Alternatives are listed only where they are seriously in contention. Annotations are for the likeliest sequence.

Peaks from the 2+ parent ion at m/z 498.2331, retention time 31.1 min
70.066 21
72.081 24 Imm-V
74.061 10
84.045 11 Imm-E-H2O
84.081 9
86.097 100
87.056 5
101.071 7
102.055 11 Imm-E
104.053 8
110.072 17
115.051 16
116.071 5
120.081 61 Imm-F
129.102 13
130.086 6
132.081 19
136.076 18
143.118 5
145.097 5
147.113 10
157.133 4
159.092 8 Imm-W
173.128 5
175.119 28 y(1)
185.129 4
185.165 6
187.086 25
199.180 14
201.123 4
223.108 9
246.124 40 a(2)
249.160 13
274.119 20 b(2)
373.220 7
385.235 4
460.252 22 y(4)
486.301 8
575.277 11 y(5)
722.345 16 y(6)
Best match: SWFDGVER
Confidence: 98%
Modified residues: none
Elemental formula: C45H62N12O14
Cleavages seen: 4 of 7
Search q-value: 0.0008
Residues whose order the peaks leave open: S1-W2, G5-E7

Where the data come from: The digesting enzyme was trypsin. Mass spectrometer: Q Exactive.